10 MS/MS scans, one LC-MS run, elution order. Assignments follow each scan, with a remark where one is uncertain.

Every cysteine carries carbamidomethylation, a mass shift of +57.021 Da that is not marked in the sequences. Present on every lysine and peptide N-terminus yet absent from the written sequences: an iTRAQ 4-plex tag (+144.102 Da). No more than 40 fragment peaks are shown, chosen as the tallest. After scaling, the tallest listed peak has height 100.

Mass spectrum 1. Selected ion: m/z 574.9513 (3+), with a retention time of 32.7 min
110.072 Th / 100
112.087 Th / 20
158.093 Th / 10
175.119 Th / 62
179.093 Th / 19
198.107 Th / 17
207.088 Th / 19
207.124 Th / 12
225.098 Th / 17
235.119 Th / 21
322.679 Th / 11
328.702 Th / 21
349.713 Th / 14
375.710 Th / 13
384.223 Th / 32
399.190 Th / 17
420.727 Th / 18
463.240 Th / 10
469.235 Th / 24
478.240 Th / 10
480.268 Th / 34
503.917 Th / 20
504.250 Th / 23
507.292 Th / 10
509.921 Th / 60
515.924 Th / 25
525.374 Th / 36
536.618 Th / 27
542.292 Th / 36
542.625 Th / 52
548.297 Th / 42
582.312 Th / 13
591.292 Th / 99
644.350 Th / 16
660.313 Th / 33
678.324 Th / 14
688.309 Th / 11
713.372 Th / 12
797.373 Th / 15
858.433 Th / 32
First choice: GRSPRS(ph)PSGHPHAR (prob. 0.85); alternatively GRS(ph)PRSPSGHPHAR (prob. 0.05)
The fragments leave the site open.
PTMs: phosphorylation on S6
Order not fixed by the main ion series: G1-R5, P7-H10, P11-A13
Peak identities (first sequence):
- imm. H, 110.072
- y1+, 175.119
- parent-H3PO4+++ isotope, 542.625
- parent-H3PO4+++, 542.292
- y4+, 480.268
- b6-H3PO4++, 384.223
- y8+, 858.433
- imm. R-NH3, 112.087
- b5++, 349.713
- y1-NH3+, 158.093
- y4-NH3+, 463.240

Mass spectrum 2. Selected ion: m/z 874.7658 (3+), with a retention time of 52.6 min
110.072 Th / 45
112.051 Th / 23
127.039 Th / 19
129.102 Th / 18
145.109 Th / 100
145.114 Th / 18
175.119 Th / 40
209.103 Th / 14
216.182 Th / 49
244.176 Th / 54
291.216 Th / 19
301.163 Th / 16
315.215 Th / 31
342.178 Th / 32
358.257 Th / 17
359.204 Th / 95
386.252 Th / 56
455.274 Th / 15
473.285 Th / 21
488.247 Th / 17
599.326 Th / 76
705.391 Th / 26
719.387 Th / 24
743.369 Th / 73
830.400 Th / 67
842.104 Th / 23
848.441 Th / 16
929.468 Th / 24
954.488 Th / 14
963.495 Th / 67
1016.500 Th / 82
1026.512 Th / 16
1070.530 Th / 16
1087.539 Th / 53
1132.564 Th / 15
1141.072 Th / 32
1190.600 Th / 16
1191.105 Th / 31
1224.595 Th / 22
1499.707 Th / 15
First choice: VAASGS(ph)PGKSSTHASVSPASEPSR (prob. 0.98)
PTMs: phosphorylation on S6
Order not fixed by the main ion series: G5-S6, P7-K9, S10-T12, P18-S20, P22-S23
Peak identities:
- intact tag, 145.109
- y3+, 359.204
- y10+, 1016.500
- b6-H3PO4+, 599.326
- y7+, 743.369
- y18++, 963.495
- y8+, 830.400
- b3+, 386.252
- b1+, 244.176
- y11+, 1087.539
- a1+, 216.182
- imm. H, 110.072
- y1+, 175.119
- y3-NH3+, 342.178
- y23-H3PO4++, 1141.072
- b2+, 315.215
- b13-H3PO4++, 719.387
- y9+, 929.468
- parent-H3PO4+++, 842.104
- y12+, 1224.595
- b4+, 473.285
- a3+, 358.257
- y4+, 488.247
- y20-H3PO4++, 1026.512
- b4-H2O+, 455.274
- y15+, 1499.707
- y18-H2O++, 954.488
- internal HA, 209.103

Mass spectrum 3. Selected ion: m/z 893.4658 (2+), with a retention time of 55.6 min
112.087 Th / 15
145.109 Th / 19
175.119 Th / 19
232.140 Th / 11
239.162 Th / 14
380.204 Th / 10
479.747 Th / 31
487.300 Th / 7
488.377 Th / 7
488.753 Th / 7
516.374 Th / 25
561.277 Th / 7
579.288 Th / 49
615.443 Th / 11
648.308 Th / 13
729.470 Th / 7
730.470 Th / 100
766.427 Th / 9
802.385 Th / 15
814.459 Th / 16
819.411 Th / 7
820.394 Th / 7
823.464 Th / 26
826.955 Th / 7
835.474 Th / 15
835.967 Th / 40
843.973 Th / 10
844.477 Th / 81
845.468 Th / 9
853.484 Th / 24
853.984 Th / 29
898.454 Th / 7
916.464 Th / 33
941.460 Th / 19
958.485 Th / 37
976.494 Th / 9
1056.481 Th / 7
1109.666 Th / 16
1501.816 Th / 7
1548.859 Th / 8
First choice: VKVDGPRS(ph)PSYGR (prob. 0.98)
PTMs: phosphorylation on S8
Order not fixed by the main ion series: V1-K2, G5-S8, P9-Y11
Peak identities:
- b4+, 730.470
- parent-H3PO4++, 844.477
- y5+, 579.288
- y9-H3PO4+, 958.485
- y9-H3PO4++, 479.747
- b2+, 516.374
- y1+, 175.119
- intact tag, 145.109
- b8-H3PO4+, 1109.666
- imm. R-NH3, 112.087
- y6-H3PO4+, 648.308
- b3+, 615.443
- y2+, 232.140
- internal KVD, 487.300
- a2+, 488.377
- y5-H2O+, 561.277

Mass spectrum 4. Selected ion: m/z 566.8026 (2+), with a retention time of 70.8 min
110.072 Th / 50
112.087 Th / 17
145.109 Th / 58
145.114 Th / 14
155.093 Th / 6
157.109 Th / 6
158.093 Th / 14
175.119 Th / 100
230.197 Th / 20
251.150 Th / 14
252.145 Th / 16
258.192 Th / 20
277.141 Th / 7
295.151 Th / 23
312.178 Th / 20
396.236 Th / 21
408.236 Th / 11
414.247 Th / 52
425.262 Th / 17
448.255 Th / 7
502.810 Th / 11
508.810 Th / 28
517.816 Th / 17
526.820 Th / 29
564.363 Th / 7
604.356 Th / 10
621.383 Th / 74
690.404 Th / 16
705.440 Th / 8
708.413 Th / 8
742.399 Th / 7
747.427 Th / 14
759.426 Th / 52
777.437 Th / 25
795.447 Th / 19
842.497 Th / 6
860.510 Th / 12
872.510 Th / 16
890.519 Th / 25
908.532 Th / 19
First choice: LSS(ph)PVLHR (prob. 0.75); alternatively LS(ph)SPVLHR (prob. 0.20)
The fragments leave the site open.
Peak identities (first sequence):
- y1+, 175.119
- y5+, 621.383
- intact tag, 145.109
- b3-H3PO4+, 414.247
- imm. H, 110.072
- y7-H3PO4+, 777.437
- y2-NH3+, 295.151
- y2+, 312.178
- b1+, 258.192
- a1+, 230.197
- parent-H3PO4++, 517.816
- imm. R-NH3, 112.087
- y3+, 425.262
- y6-H3PO4+, 690.404
- internal LH, 251.150
- y1-NH3+, 158.093
- b7-H3PO4+, 860.510
- y3-NH3+, 408.236
- y5-NH3+, 604.356
- y1-H2O+, 157.109

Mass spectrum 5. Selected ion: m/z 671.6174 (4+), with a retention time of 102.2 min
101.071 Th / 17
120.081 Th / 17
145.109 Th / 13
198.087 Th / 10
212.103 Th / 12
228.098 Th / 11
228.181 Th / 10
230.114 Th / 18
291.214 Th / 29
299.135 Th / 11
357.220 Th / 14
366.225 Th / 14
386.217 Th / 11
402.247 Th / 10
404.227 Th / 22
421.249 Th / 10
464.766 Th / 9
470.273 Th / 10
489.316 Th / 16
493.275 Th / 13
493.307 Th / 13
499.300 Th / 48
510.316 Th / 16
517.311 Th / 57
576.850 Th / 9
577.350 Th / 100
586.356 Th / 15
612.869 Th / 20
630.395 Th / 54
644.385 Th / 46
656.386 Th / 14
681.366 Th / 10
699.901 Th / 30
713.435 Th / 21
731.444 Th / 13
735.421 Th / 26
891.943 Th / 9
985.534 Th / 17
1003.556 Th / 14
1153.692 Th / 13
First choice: ATSLLTQSGLASSAPAKS(ph)PGAQK (prob. 0.99)
PTMs: phosphorylation on S18
Order not fixed by the main ion series: A1-S3, Q7-G9, L10-S18, P19-Q22
Peak identities:
- y9-H3PO4++, 577.350
- b4+, 517.311
- b5+, 630.395
- b4-H2O+, 499.300
- y5+, 644.385
- y12-H3PO4++, 699.901
- y1+, 291.214
- y13-H3PO4++, 735.421
- b3+, 404.227
- b6-H2O+, 713.435
- y10-H3PO4++, 612.869
- internal TQ, 230.114
- imm. Q, 101.071
- a4+, 489.316
- y11-H3PO4++, 656.386
- b9+, 1003.556
- b6+, 731.444
- y7-H3PO4++, 493.307
- intact tag, 145.109
- y9-H3PO4+, 1153.692
- internal TQ-H2O, 212.103
- b3-H2O+, 386.217
- y2-NH3+, 402.247

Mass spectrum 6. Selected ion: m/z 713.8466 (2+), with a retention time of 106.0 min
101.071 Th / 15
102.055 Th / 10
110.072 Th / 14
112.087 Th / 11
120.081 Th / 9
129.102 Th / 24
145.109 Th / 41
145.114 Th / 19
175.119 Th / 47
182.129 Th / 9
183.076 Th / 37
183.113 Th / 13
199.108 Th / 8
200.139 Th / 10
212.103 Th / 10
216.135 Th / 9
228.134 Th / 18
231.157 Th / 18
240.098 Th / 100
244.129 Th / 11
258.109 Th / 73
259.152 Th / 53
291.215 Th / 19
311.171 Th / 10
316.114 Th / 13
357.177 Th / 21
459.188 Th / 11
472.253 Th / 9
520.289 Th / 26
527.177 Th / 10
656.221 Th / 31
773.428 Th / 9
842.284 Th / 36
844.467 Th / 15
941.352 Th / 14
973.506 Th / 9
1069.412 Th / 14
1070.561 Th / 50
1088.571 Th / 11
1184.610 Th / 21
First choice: NPEAALS(ph)PTFR (prob. 0.99)
PTMs: phosphorylation on S7
Order not fixed by the main ion series: P2-S7, P8-F10
Peak identities:
- b1+, 259.152
- y10-H3PO4+, 1070.561
- y1+, 175.119
- intact tag, 145.109
- y4+, 520.289
- a1+, 231.157
- y8-H3PO4+, 844.467
- imm. R-NH3, 112.087
- imm. E, 102.055
- y7-H3PO4+, 773.428
- y9-H3PO4+, 973.506
- imm. F, 120.081

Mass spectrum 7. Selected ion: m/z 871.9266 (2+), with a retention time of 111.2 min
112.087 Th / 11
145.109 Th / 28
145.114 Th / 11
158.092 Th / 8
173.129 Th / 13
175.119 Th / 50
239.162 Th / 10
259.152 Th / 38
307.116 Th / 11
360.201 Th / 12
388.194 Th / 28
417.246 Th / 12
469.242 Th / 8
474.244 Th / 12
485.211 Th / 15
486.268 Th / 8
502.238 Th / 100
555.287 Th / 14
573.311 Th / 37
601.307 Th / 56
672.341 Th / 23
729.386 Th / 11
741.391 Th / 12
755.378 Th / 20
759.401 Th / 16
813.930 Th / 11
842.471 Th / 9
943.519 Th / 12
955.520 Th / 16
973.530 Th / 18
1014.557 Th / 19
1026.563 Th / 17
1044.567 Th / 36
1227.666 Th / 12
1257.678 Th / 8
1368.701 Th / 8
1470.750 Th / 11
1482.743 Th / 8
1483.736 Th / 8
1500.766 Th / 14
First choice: NENVATLSVSS(ph)LER (prob. 0.85); alternatively NENVATLS(ph)VSSLER (prob. 0.10); alternatively NENVATLSVS(ph)SLER (prob. 0.05)
The fragments leave the site open.
PTMs: phosphorylation on S11
Order not fixed by the main ion series: T6-S11, L12-E13
Peak identities (first sequence):
- b3+, 502.238
- b4+, 601.307
- y1+, 175.119
- b1+, 259.152
- a4+, 573.311
- y10-H3PO4+, 1044.567
- b2+, 388.194
- intact tag, 145.109
- b5+, 672.341
- b6-H2O+, 755.378
- y9-H3PO4+, 973.530
- y7-H3PO4+, 759.401
- b3-NH3+, 485.211
- a3+, 474.244
- y3+, 417.246
- a2+, 360.201
- b13-H3PO4+, 1470.750
- imm. R-NH3, 112.087
- y12-H3PO4+, 1257.678
- y1-NH3+, 158.092
- y4-H3PO4+, 486.268

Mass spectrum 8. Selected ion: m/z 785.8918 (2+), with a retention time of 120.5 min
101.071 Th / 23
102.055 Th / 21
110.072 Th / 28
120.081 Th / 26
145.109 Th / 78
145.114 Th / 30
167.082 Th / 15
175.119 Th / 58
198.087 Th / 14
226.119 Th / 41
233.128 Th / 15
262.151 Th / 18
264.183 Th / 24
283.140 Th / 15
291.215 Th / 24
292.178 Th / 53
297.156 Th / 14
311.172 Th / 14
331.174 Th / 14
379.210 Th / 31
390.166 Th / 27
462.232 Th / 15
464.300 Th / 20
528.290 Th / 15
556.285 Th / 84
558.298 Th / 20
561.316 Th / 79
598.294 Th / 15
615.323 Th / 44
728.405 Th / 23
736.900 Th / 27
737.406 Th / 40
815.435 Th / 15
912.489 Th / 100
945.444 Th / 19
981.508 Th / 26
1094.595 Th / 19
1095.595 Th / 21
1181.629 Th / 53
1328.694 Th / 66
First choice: FSLS(ph)PSLGPQASR (prob. 0.99)
PTMs: phosphorylation on S4
Order not fixed by the main ion series: L3-S4, P9-A11
Peak identities:
- y9+, 912.489
- b4-H3PO4+, 561.316
- intact tag, 145.109
- y1+, 175.119
- b1+, 292.178
- y12-H3PO4+, 1181.629
- y6+, 615.323
- internal PQ, 226.119
- parent-H3PO4++ isotope, 737.406
- b2+, 379.210
- parent-H3PO4++, 736.900
- imm. F, 120.081
- y10-H3PO4+, 981.508
- a1+, 264.183
- y7+, 728.405
- imm. Q, 101.071
- y11-H3PO4+ isotope, 1095.595
- y5+, 558.298
- a3+, 464.300
- y11-H3PO4+, 1094.595
- y2+, 262.151
- y8+, 815.435
- y6-NH3+, 598.294
- internal GPQ, 283.140
- internal PQA, 297.156

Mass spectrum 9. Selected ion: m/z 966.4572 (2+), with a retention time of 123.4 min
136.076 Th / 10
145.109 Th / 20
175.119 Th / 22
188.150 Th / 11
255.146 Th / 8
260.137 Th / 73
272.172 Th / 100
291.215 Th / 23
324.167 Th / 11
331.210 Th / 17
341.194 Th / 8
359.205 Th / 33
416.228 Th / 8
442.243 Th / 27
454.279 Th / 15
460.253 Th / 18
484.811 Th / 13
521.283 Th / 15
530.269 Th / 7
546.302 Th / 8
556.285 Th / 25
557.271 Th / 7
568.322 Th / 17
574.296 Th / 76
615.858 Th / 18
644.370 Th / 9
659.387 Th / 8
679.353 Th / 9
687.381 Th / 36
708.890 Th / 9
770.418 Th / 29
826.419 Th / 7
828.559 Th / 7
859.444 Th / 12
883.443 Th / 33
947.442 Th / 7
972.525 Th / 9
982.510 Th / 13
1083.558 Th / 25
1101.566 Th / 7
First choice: DVTNLTVGGFTPM(ox)S(ph)PR (prob. 0.98)
PTMs: oxidation on M13 and phosphorylation on S14
Order not fixed by the main ion series: T6-S14
Peak identities:
- y2+, 272.172
- b4+, 574.296
- b1+, 260.137
- b5+, 687.381
- b2+, 359.205
- b6-H2O+, 770.418
- b3-H2O+, 442.243
- b4-H2O+, 556.285
- y1+, 175.119
- intact tag, 145.109
- b3+, 460.253
- a2+, 331.210
- y2-NH3+, 255.146
- a5+, 659.387
- a4+, 546.302
- b2-H2O+, 341.194
- y9-H3PO4+, 947.442
- b4-NH3+, 557.271

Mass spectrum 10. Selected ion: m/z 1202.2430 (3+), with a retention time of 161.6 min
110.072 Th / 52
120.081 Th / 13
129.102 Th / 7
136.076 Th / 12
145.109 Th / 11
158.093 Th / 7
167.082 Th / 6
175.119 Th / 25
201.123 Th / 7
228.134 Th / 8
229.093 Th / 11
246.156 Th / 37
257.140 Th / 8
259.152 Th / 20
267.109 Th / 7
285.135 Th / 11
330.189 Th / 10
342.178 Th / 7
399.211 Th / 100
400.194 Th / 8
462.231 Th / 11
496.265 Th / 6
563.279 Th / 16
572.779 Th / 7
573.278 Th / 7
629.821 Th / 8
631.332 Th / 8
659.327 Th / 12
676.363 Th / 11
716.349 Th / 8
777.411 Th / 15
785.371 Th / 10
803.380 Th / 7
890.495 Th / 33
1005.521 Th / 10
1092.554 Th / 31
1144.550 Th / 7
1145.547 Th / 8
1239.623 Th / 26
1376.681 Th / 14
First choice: NAS(ph)PYGSLNNIADGLSSLTEHFSDLTLTSEAR (prob. 0.99)
PTMs: phosphorylation on S3
Order not fixed by the main ion series: S3-E20, S29-E30
Peak identities:
- b3-H3PO4+, 399.211
- imm. H, 110.072
- y2+, 246.156
- y8+, 890.495
- y10+, 1092.554
- y11+, 1239.623
- y1+, 175.119
- b1+, 259.152
- y5+, 563.279
- y7+, 777.411
- y12+, 1376.681
- imm. F, 120.081
- b5-H3PO4+, 659.327
- imm. Y, 136.076
- y4+, 462.231
- intact tag, 145.109
- internal NN, 229.093
- y6+, 676.363
- internal HF, 285.135
- b2+, 330.189
- y9+, 1005.521
- b6-H3PO4+, 716.349
- internal LN, 228.134
- internal HF-CO, 257.140
- b10-H3PO4+ isotope, 1145.547
- b10-H3PO4+, 1144.550
- internal LNN, 342.178
- y1-NH3+, 158.093
- internal SL, 201.123
- b7-H3PO4+, 803.380
- internal EH, 267.109
- b4-H3PO4+, 496.265

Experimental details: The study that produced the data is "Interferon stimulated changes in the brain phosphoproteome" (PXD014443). Organism(s): Mus musculus. The study asks how type I interferon (IFN-α) changes protein phosphorylation in the brain. Primary mouse microglia and astrocytes were treated with IFN-α for 0, 5, 15 and 30 min, and cerebella of transgenic GIFN39 mice with brain-targeted IFN-α production were compared with wild-type mice. Conditions were multiplexed with isobaric labels, and peptides were split into phospho-enriched and non-phosphorylated populations with HILIC fractionation. Recorded for this sample: material: primary astrocytes; extract: singly phosphorylated peptides; fraction: 2. Protein cleavage by trypsin. What were the spectra measured on? Q Exactive.